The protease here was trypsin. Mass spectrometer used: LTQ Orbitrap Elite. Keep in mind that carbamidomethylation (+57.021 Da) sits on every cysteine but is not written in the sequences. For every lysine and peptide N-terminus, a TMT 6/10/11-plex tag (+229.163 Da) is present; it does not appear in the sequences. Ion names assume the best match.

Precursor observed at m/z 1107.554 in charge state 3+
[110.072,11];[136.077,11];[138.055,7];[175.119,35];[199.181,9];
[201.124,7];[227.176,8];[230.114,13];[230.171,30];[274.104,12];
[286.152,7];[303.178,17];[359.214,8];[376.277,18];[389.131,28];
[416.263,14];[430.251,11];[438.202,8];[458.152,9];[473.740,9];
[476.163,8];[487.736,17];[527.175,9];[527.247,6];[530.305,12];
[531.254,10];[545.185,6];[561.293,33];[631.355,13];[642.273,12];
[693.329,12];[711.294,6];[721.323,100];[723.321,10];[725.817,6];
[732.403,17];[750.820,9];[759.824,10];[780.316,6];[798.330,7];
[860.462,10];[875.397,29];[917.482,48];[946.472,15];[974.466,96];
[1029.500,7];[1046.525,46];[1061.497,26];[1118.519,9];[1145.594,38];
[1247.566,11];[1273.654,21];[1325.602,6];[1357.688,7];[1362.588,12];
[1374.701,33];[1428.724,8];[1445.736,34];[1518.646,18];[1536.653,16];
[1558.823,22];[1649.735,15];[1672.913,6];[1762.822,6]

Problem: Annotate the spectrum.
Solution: y1 (175.119); y2 (303.178); y3 (416.263); y4 (530.305); y5 (631.355); y6 (732.403); y7 (860.462); y8 (917.482); y9 (1046.525); y10 (1145.594); y11 (1273.654); y12 (1374.701); y13 (1445.736); y14 (1558.823); b1 (359.214); b2 (430.251); b3 (561.293); b4 (721.323); b6 (875.397); b7 (974.466); b8 (1061.497); b9 (1118.519); b10 (1247.566); b11 (1362.588); b13 (1536.653); b14 (1649.735); b15 (1762.822); y2-NH3 (286.152); y9-NH3 (1029.500); b13-H2O (1518.646); a4 (693.329); a7 (946.472); int. LL-CO (199.181); int. SL (201.124); int. LL (227.176); int. TQ (230.114); int. SGE (274.104); int. MCP (389.131); int. PGVSGE (527.247); intact tag (230.171)

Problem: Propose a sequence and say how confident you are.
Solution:
1. EAMCPGVSGEDSSLLLATQVEGQTTNLQR - secure, 99%